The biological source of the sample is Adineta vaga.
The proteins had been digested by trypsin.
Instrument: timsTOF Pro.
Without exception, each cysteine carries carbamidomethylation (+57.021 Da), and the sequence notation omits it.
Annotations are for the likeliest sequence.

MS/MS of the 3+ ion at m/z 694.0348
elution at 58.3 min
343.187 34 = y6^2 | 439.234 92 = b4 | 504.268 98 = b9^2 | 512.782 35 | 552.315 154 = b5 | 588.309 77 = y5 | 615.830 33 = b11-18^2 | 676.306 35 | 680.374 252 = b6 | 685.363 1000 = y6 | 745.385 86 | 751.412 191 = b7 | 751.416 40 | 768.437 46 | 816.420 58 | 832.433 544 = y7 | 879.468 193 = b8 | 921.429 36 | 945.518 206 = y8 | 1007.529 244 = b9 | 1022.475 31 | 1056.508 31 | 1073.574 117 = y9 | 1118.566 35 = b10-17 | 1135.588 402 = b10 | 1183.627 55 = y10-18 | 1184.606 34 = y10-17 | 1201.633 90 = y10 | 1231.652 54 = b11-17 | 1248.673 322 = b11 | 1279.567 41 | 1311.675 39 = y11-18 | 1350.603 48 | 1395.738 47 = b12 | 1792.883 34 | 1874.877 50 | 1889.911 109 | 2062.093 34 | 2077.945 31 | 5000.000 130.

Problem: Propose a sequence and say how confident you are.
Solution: {"HSTLLQAQQQLFPGNELR": "99%"}

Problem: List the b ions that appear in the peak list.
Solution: b4, b5, b6, b7, b8, b9, b10, b11 and b12.

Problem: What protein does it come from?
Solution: Uncharacterized protein (XAT740_LOCUS53396, A0A816DUB4, Adineta ricciae), residues 470 to 487 (shared; other genes: 5).

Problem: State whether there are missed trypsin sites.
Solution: There are none.

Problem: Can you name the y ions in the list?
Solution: y5, y6, y7, y8, y9 and y10.